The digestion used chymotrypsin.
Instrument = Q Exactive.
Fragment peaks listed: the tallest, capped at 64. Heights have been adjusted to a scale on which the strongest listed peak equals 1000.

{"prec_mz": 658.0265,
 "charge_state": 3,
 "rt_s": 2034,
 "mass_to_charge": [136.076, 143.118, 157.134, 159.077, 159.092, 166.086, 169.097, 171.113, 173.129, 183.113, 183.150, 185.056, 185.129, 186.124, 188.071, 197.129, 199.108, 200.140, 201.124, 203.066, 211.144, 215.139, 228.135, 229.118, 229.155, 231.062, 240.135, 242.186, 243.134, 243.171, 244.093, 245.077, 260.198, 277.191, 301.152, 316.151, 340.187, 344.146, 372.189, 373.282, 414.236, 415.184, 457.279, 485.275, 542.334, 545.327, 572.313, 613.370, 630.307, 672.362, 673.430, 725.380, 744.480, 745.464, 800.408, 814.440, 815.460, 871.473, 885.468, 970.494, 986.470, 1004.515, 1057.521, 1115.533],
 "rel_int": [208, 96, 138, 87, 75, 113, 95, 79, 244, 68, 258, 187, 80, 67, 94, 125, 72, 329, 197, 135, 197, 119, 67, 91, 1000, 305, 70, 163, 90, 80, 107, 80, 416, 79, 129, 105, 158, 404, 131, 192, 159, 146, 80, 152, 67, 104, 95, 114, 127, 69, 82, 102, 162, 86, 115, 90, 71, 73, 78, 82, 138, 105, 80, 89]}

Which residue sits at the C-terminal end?
Leucine or isoleucine, L/I.

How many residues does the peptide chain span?
Its length is 18 residues.

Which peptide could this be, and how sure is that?
DDLAKSLQDEIAKGDIKL
Estimated probability: 99%

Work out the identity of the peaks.
203.066	a2+
231.062	b2+
242.186	y2-H2O+
243.171	y2-NH3+
260.198	y2+
301.152	internal KGD
316.151	a3+
344.146	b3+
372.189	internal AKGD
373.282	y3+
414.236	internal KGDI
415.184	b4+
457.279	internal KSLQ
485.275	y9-NH3++
545.327	y5+
630.307	b6+
673.430	y6+
725.380	b7-H2O+
800.408	b15++
986.470	b9+
1115.533	b10+

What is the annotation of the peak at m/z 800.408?
Ion b15++ is the peak at m/z 800.408: the first 15 residues (DDLAKSLQDEIAKGD), charge 2+.

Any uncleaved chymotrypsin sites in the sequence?
The peptide has 2, after L3 and L7.